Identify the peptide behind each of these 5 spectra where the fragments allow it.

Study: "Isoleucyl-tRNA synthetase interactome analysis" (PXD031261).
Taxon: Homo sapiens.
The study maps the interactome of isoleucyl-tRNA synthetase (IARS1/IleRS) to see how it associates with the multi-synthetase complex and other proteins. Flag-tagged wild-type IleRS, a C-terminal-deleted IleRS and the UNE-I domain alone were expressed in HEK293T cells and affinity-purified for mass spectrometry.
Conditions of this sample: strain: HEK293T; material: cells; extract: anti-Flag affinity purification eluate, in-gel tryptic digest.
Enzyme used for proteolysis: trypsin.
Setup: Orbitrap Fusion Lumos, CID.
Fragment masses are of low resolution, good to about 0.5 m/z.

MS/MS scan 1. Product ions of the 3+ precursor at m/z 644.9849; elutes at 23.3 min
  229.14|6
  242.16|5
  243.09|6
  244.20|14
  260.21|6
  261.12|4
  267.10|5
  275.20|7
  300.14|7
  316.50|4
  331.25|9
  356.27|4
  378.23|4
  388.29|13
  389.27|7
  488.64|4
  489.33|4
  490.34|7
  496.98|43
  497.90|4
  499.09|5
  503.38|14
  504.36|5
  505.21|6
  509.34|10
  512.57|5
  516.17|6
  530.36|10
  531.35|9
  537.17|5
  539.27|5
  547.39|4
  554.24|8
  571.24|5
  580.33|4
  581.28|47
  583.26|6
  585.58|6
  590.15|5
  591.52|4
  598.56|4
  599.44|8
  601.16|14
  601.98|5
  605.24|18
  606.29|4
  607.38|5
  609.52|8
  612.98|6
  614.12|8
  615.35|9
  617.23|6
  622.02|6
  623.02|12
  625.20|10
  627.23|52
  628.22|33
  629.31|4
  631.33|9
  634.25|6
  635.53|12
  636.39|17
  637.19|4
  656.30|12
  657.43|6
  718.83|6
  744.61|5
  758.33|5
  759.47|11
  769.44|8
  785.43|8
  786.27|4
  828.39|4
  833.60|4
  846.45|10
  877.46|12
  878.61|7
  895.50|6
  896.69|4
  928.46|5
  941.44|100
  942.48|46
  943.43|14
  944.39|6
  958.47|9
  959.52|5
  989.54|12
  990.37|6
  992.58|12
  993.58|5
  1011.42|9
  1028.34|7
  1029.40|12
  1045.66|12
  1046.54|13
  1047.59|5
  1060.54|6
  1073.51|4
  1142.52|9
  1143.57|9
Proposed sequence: HEELM[+15.9949]LGDPC[+47.9847]LKDLKK
Confidence: 90%
Annotated peaks:
mz,ion
267.10,b2+
275.20,y2+
388.29,y3+
496.98,y8++
503.38,y4+
504.36,y4+ M+1
509.34,b4+
631.33,y5+
656.30,b5+
657.43,b5+ M+1
744.61,y6+
769.44,b6+ or y13++
877.46,y7-H2O+
878.61,y7-H2O+ M+1
895.50,y7+
896.69,y7+ M+1
941.44,b8+
942.48,b8+ M+1
992.58,y8+
993.58,y8+ M+1

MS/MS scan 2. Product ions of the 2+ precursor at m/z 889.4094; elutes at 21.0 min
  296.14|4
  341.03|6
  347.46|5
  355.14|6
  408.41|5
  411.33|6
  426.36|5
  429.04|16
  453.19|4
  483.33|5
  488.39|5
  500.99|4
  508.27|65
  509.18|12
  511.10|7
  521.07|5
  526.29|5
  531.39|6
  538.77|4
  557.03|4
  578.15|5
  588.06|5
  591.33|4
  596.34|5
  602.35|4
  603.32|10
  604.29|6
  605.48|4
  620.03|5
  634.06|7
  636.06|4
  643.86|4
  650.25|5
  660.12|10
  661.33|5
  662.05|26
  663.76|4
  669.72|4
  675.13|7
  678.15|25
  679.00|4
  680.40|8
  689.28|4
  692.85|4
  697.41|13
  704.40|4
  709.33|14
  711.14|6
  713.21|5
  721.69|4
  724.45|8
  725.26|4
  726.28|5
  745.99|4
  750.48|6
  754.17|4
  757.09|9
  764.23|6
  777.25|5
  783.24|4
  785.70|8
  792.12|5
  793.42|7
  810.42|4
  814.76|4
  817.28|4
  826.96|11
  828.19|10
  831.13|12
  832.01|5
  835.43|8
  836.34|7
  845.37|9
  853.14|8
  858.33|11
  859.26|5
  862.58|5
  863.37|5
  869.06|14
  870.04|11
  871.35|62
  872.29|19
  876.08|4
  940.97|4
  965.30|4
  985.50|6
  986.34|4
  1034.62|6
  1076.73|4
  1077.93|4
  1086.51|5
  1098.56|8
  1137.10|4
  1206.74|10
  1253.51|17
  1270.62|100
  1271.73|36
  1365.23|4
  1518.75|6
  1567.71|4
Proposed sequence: not identified

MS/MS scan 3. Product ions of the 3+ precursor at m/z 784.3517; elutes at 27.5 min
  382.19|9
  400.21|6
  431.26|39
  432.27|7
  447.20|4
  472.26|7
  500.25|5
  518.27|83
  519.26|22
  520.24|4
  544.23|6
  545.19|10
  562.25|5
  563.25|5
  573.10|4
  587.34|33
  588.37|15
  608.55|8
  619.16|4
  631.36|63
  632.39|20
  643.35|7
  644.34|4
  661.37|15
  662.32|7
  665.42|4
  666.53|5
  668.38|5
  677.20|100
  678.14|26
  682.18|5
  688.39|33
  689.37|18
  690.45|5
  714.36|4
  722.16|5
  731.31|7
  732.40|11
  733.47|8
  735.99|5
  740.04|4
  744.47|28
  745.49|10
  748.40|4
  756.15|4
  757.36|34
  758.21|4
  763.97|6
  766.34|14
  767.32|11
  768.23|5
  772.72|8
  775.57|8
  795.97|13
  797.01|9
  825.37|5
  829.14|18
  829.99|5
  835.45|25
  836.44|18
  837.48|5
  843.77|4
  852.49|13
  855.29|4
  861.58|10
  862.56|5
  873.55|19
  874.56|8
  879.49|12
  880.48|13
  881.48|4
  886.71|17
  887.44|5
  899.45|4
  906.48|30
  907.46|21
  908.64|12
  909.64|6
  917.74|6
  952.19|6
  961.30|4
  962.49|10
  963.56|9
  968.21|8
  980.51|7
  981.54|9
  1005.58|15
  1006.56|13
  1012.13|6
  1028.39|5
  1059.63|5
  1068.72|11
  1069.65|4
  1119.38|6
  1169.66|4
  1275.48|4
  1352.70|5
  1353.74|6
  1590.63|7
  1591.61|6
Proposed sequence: QSNSYDMFM[+31.9898]RGEEILSGAQR
Confidence: 45%
Not ruled out: QSNSYDM[+31.9898]FMRGEEILSGAQR - 40%
Annotated peaks, assuming the first:
mz,ion
431.26,y4+
432.27,y4+ M+1
500.25,y5-H2O+
518.27,y5+
519.26,y5+ M+1
562.25,b5-H2O+
608.55,y11++
631.36,y6+
632.39,y6+ M+1
677.20,b6-H2O+
678.14,b6-H2O+ M+1
740.04,b12++
744.47,y7+
745.49,y7+ M+1
829.14,y14++
873.55,y8+
874.56,y8+ M+1
886.71,y15++
968.21,y16++
1068.72,y18++
1119.38,b9-NH3+
1275.48,b10-NH3+
1590.63,b13-NH3+
1591.61,b13-NH3+ M+1

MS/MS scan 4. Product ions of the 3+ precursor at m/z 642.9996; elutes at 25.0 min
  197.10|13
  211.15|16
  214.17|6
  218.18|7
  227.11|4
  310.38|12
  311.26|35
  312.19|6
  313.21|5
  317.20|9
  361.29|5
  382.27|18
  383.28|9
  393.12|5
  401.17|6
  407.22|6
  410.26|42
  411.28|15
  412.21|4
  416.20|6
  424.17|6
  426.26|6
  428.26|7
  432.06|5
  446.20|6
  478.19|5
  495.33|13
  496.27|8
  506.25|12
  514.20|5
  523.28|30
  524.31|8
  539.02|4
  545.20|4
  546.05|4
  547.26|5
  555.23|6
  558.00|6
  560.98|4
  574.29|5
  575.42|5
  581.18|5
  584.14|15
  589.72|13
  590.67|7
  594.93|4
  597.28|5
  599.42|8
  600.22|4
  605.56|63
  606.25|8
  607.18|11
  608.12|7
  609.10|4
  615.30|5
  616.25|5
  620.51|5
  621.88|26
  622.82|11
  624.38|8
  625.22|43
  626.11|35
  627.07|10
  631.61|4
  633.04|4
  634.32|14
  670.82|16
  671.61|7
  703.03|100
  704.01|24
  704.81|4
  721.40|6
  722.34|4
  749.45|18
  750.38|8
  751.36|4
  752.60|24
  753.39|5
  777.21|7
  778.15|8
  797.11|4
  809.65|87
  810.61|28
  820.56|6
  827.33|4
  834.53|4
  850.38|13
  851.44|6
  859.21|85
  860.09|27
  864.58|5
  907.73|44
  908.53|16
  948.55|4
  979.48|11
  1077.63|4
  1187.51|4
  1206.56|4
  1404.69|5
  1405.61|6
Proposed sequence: IPVNVPEAQEEM[+15.9949]KEVAK
Confidence: 99%
Annotated peaks:
mz,ion
211.15,b2+
218.18,y2+
310.38,b3+
317.20,y3+
407.22,b4-NH3+
424.17,b4+
428.26,y4-H2O+
446.20,y4+
495.33,a5+
506.25,b5-NH3+
523.28,b5+
524.31,b5+ M+1
574.29,y5+
589.72,y10++
605.56,y16+++
620.51,b6+
703.03,y12++
721.40,y6+
749.45,b7+
750.38,b7+ M+1
752.60,y13++
809.65,y14++
820.56,b8+
850.38,y7+
851.44,y7+ M+1
859.21,y15++
907.73,y16++
948.55,b9+
979.48,y8+
1077.63,b10+
1206.56,b11+
1404.69,y12+

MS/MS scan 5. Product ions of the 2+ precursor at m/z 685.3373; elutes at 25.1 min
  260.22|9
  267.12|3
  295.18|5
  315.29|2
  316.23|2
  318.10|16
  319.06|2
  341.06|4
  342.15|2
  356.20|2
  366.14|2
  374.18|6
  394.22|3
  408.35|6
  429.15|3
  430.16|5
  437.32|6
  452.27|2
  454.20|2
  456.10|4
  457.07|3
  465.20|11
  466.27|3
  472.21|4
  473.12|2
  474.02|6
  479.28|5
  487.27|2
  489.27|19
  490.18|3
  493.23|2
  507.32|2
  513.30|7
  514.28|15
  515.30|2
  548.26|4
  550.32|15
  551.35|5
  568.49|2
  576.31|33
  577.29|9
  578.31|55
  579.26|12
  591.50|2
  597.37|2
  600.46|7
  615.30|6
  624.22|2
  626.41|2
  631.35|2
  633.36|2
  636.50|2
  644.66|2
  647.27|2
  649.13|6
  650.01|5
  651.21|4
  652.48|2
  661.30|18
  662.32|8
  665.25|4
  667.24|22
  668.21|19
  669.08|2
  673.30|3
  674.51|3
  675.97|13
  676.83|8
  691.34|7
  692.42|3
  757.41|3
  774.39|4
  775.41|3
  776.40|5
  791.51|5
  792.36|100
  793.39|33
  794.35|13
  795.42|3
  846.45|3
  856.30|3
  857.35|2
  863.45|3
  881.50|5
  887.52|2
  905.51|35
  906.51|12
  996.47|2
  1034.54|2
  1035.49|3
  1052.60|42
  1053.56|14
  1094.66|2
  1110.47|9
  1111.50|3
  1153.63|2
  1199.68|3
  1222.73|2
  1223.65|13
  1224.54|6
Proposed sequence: VAM[+15.9949]FLTDSN[+0.9840]NIK
Confidence: 95%
Annotated peaks:
mz,ion
260.22,y2+
318.10,b3+
356.20,y3-H2O+
374.18,y3+
437.32,a4+
465.20,b4+
466.27,b4+ M+1
472.21,y4-NH3+
489.27,y4+
490.18,y4+ M+1
550.32,a5+
576.31,y5+
577.29,y5+ M+1
578.31,b5+
579.26,b5+ M+1
661.30,b6-H2O+
662.32,b6-H2O+ M+1
673.30,y6-H2O+
691.34,y6+
692.42,y6+ M+1
774.39,y7-H2O+
776.40,b7-H2O+
792.36,y7+
793.39,y7+ M+1
863.45,b8-H2O+
881.50,b8+
887.52,y8-H2O+
905.51,y8+
906.51,y8+ M+1
996.47,b9+
1034.54,y9-H2O+
1035.49,y9-NH3+
1052.60,y9+
1053.56,y9+ M+1
1110.47,b10+
1111.50,b10+ M+1
1223.65,b11+
1224.54,b11+ M+1